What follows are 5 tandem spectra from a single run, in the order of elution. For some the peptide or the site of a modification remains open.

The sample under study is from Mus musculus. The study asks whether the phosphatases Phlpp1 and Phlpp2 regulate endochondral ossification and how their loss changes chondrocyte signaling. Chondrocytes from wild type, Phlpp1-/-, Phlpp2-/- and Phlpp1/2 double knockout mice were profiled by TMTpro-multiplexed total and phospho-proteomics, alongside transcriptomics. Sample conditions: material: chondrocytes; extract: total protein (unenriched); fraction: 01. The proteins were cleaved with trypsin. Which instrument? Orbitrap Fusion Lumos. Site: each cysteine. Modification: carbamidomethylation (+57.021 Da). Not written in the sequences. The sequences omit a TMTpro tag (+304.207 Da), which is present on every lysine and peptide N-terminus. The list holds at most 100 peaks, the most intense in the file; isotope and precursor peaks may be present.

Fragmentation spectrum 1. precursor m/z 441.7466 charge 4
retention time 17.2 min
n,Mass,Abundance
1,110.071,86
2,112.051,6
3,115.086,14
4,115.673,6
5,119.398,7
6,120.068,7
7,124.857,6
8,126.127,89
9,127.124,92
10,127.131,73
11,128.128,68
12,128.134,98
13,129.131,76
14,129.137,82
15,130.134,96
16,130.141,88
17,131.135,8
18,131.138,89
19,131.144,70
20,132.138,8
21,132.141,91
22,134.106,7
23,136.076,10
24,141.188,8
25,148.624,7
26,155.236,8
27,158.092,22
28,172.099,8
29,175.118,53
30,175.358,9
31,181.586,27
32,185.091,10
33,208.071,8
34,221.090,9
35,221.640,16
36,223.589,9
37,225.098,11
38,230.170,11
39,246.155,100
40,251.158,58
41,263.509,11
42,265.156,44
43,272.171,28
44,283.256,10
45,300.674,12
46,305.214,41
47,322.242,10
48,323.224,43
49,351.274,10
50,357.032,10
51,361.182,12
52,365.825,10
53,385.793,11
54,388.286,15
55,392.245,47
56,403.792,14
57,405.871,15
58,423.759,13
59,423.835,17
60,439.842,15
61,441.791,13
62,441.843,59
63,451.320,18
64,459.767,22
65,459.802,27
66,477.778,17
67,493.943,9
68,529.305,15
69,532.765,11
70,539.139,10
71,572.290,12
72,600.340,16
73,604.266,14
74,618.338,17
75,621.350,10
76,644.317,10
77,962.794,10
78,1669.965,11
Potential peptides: {"SHAQKNEN[Deamidated]AR": "secure"}
Modifications: deamidation on N8 | Elemental formula: C61[13C]14H124N20[15N]4O24 | Error: +0.1 ppm | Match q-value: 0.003
Identified fragments:
y1	175.12
y2	246.16
y3	361.18
y5	604.27
y8++	618.34
b1	392.25
b2	529.31
b2++	265.16
b3	600.34
b3++	300.67
y1-NH3	158.09
immonium H	110.07
whole tag	305.21
reporter	126.13
reporter	127.12
reporter	127.13
reporter	128.13
reporter	128.13
reporter	129.13
reporter	129.14
reporter	130.13
reporter	130.14
reporter	131.14
reporter	131.14
reporter	131.14
reporter	132.14
reporter	132.14

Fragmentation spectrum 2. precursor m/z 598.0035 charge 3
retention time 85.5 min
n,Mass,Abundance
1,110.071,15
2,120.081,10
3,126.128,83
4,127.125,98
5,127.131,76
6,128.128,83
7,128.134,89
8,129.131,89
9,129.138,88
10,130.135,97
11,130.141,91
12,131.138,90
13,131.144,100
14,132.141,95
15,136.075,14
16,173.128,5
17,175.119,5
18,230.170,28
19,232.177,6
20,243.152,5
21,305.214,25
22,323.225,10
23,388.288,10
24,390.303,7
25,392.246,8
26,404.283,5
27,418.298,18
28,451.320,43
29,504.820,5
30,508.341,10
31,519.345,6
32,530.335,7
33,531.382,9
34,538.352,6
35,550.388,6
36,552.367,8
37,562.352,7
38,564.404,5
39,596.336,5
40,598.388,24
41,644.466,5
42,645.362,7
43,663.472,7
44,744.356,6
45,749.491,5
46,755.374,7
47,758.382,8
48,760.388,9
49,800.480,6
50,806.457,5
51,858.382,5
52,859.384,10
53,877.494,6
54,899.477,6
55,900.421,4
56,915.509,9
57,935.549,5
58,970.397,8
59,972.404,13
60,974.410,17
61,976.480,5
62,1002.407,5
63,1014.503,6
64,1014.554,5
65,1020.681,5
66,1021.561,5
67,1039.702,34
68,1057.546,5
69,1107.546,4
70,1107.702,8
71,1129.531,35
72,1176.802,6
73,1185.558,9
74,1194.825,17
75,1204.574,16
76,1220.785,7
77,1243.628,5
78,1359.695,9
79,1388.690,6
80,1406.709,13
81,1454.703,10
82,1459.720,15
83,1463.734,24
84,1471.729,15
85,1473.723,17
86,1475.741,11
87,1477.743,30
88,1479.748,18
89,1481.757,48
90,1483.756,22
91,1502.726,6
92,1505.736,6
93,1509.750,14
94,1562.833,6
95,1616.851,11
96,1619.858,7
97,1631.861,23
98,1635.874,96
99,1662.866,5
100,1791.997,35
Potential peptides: {"SLGLSDDDIVK + a sodium ion in place of a proton (+21.982 Da) (site open)": "uncertain"}
Identified fragments:
y1	451.32
y2	550.39
y3	663.47
y5	915.51
b1	392.25
b3	562.35
b6	877.49
b7	1014.50
b8	1129.53
prec	1792.00
whole tag	305.21
reporter	126.13
reporter	127.13
reporter	127.13
reporter	128.13
reporter	128.13
reporter	129.13
reporter	129.14
reporter	130.14
reporter	130.14
reporter	131.14
reporter	131.14
reporter	132.14

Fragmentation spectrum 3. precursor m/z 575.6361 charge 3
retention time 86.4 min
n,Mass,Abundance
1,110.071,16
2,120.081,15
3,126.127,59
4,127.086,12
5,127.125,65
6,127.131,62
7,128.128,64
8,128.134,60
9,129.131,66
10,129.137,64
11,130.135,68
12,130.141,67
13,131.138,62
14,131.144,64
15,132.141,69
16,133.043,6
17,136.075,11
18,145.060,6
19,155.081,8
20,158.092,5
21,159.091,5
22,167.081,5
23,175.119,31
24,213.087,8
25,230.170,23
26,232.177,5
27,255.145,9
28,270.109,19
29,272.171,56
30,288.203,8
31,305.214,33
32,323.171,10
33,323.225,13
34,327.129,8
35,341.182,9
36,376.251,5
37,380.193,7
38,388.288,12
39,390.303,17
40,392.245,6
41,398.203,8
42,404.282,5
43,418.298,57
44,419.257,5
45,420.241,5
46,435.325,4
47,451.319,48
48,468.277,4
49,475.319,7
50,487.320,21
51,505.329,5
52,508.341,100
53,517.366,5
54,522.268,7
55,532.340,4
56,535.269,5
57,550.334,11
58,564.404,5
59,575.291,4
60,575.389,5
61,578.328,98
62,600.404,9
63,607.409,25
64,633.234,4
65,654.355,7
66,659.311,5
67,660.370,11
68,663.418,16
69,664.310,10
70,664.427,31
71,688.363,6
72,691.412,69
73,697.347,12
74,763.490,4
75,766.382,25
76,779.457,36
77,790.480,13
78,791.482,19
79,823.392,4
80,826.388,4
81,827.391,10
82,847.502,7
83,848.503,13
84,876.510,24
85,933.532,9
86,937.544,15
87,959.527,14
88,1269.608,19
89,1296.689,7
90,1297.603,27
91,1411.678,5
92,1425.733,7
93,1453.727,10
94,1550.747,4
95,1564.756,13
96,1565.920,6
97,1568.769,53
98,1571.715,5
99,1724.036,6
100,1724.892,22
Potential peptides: {"SQMDGLIPGVEPR with a sodium ion in place of a proton (+21.982 Da) (unlocalised)": "uncertain"}
Identified fragments:
y1	175.12
y2	272.17
y4	522.27
y9	959.53
b1	392.25
b5	823.39
b11	1453.73
y1-NH3	158.09
y2-NH3	255.15
y6-NH3	659.31
a11	1425.73
prec	1724.89
whole tag	305.21
reporter	126.13
reporter	127.13
reporter	127.13
reporter	128.13
reporter	128.13
reporter	129.13
reporter	129.14
reporter	130.14
reporter	130.14
reporter	131.14
reporter	131.14
reporter	132.14

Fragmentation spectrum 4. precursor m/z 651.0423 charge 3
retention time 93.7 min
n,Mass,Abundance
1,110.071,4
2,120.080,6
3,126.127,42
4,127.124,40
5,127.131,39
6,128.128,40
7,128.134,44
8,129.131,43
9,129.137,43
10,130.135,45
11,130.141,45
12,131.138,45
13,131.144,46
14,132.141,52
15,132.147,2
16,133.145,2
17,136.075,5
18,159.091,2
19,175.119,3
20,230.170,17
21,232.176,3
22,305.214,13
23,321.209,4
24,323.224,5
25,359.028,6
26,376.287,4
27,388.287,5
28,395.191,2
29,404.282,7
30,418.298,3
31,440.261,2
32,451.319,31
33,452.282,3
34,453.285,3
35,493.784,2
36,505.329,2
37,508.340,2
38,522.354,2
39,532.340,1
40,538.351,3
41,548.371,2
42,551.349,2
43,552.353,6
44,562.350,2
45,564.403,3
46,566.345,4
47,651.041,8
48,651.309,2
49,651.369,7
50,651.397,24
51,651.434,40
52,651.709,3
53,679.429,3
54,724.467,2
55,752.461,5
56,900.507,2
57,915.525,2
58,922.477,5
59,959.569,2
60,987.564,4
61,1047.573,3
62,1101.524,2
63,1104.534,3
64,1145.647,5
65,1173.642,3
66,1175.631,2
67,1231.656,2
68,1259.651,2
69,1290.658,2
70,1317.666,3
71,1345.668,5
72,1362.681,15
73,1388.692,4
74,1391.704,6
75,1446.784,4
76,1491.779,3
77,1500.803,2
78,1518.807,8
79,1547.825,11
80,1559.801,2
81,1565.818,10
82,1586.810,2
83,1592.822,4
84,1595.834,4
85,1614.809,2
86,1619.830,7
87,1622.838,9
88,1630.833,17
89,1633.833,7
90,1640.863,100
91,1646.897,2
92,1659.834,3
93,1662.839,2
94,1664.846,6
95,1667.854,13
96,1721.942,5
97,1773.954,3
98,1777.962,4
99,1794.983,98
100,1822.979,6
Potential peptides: {"VTGTLQFGELQK with a sodium ion in place of a proton (+21.982 Da) (unlocalised)": "uncertain"}
Identified fragments:
y1	451.32
y5	900.51
y6	1047.57
y7	1175.63
y10	1446.78
y11	1547.83
b1	404.28
b2	505.33
b3	562.35
b9	1259.65
b11	1500.80
a1	376.29
a9	1231.66
prec+++	651.04
immonium F	120.08
whole tag	305.21
reporter	126.13
reporter	127.12
reporter	127.13
reporter	128.13
reporter	128.13
reporter	129.13
reporter	129.14
reporter	130.14
reporter	130.14
reporter	131.14
reporter	131.14
reporter	132.14
reporter	132.15
reporter	133.15

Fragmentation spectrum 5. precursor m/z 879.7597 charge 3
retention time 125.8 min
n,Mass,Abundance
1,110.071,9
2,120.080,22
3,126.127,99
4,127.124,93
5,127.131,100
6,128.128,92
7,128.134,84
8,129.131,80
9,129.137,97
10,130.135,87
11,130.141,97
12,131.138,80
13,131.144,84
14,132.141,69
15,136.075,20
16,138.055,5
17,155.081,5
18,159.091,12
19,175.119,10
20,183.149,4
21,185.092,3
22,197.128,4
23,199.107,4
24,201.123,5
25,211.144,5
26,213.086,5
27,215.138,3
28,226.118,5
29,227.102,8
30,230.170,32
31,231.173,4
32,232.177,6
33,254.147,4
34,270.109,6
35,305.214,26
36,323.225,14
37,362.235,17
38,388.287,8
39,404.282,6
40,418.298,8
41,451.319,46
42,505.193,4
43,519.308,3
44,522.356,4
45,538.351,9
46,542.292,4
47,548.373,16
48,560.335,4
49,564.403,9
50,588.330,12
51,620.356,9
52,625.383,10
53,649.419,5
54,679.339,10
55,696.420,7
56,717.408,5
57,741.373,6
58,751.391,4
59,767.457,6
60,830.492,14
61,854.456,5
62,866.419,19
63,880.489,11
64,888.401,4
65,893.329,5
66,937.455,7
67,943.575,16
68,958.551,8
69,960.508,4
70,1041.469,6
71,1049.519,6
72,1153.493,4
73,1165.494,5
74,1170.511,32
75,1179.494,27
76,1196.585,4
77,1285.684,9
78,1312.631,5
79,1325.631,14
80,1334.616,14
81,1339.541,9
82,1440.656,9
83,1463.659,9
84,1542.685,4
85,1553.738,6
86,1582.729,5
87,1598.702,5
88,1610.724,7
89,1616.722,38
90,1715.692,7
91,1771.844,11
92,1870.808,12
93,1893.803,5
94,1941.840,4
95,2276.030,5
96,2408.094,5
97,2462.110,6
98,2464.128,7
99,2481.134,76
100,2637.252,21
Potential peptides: {"GPEYDAFLDEFMEAASSK with a sodium ion in place of a proton (+21.982 Da); the site is not settled": "probable"}
Identified fragments:
y1	451.32
y2	538.35
y3	625.38
y4	696.42
y5	767.46
y7	1049.52
y8	1196.59
y9	1325.63
y10	1440.66
y11	1553.74
y13	1771.84
y17	2276.03
b1	362.24
b3	588.33
b4	751.39
b5	866.42
b6	937.46
b9	1312.63
b13	1870.81
b14	1941.84
a3	560.34
prec	2637.25
internal-PEYD	505.19
immonium F	120.08
immonium Y	136.08
whole tag	305.21
reporter	126.13
reporter	127.12
reporter	127.13
reporter	128.13
reporter	128.13
reporter	129.13
reporter	129.14
reporter	130.14
reporter	130.14
reporter	131.14
reporter	131.14
reporter	132.14